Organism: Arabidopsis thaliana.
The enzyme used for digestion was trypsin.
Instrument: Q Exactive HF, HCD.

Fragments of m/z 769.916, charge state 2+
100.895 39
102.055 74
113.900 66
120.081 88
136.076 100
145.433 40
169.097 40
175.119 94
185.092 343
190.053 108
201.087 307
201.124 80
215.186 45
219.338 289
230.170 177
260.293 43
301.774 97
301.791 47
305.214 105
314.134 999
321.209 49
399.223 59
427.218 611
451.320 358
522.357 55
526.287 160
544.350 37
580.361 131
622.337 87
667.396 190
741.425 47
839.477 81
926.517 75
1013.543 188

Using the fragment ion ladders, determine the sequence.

The precursor at m/z 769.916, charge 2+, has a neutral mass of 1537.817 Da.

y ions, from the C-terminus, starting at water plus a proton (19.018):
y1 451.320: +432.302 = K(+304.21)
y2 580.361: +129.041 = E
y3 667.396: +87.035 = S
y5 839.477: +172.081 = a gap, perhaps A + T
y6 926.517: +87.040 = S
y7 1013.543: +87.026 = S
What remains between the final y ion and the whole peptide (MH+)? 525.28 = an unresolved gap

b ladder from the N-terminus, baseline proton = 1.007:
b2 185.092: +184.085 = a gap, perhaps P + S
b3 314.134: +129.042 = E
b4 427.218: +113.084 = L/I
b5 526.287: +99.069 = V

That gives [184.085 Da]ELVSS[172.081 Da]SEK[+304.2071]; these steps do not settle the rest. Mass does not tell L from I, so L stands for either.

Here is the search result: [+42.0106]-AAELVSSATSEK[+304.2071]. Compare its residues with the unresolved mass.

The gap of 184.085 is [+42.0106]-AA, calculated 184.085.
The gap of 172.081 is AT, calculated 172.085.
Its calculated mass is 1537.816 Da, and the precursor gives 1537.817.

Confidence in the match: 0.99
Marked peaks: 314.134 is b3, 427.218 is b4, 451.320 is y1, 185.092 is b2, 201.087 is int. AE, 667.396 is y3, 1013.543 is y7, 526.287 is b5, 580.361 is y2, 305.214 is tag ion, 839.477 is y5, 926.517 is y6, 102.055 is immonium E, 399.223 is a4